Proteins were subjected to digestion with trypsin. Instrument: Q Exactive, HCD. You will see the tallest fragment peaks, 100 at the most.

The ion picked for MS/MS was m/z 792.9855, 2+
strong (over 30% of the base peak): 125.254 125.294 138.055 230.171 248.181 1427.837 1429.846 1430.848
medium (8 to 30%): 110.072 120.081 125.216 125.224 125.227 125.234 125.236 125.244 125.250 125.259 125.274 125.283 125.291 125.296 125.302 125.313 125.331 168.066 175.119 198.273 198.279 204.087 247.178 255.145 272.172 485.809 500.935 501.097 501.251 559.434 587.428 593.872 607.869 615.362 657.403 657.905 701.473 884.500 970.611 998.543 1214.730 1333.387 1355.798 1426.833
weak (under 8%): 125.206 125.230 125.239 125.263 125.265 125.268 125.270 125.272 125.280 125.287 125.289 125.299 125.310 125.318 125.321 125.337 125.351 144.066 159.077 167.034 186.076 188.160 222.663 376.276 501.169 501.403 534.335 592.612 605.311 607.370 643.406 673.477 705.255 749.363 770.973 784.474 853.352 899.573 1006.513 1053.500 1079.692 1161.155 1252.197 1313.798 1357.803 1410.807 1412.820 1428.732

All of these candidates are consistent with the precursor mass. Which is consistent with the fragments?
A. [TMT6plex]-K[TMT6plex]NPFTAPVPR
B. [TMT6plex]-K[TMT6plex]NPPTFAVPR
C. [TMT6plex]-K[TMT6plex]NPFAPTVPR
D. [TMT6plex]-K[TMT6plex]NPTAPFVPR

The answer is D. Looking at matched b and y ions, we get 10 for A, 10 for B, 10 for C and 15 for D.

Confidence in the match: 99%
Annotation:
- y(1), 175.12
- y(2), 272.17
- y(5), 615.36
- y(8), 884.50
- y(9), 998.54
- b(1), 587.43
- b(2), 701.47
- b(4), 899.57
- b(5), 970.61
- b(5)++, 485.81
- b(6)++, 534.34
- b(7), 1214.73
- b(7)++, 607.87
- b(8), 1313.80
- b(8)++, 657.40
- y(2)-NH3, 255.15
- a(1), 559.43
- a(2), 673.48
- prec-NH3++, 784.47
- imm F, 120.08
- cleaved tag, 230.17
- b(8)++ M+1, 657.91